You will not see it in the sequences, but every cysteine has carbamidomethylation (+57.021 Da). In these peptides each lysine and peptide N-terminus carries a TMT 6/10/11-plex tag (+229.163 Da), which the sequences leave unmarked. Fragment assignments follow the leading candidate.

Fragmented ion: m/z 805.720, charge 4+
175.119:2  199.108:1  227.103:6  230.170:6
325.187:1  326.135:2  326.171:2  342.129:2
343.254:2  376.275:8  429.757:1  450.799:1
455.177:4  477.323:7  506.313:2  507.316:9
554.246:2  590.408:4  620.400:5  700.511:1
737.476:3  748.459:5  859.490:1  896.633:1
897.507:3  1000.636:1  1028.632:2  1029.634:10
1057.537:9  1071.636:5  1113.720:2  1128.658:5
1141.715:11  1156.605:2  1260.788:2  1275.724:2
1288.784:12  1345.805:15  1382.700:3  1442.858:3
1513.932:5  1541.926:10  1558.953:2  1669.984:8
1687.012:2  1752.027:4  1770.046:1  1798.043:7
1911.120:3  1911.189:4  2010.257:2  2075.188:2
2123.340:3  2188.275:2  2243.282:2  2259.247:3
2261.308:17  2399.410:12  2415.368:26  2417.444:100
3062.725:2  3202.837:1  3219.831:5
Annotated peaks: y_1 = 175.119; b_2 = 700.511; b_4 = 896.633; b_11 = 1911.189; b_12 = 2010.257; b_13 = 2123.340; tag ion = 230.170
Top hit: KIPVLVQSKDDVIVTASNFSSER
Match probability: 90%
Other candidates: none close
Modified residues: only the fixed ones; Calculated mass: 3218.8483 Da; Backbone bonds with an ion: 6 of 22; Source protein: GTP-binding protein 1 (GTPBP1, O00178); Location: 336-358; Taxon: Homo sapiens; Stretches of unproven order: K1-I2, P3-V4, L5-D11, V14-E22

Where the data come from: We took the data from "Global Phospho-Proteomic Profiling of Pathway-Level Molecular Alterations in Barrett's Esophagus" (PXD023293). The biological source of the sample is Homo sapiens. Sample conditions: material: esophageal biopsy; multiplexed: Barrett's esophagus, paired adjacent normal and non-Barrett's control biopsies. Enzyme: trypsin. The peptides were measured on Q Exactive HF-X. These are deconvoluted peaks, so an ion of higher charge, the precursor included, can appear at its 1+ m/z.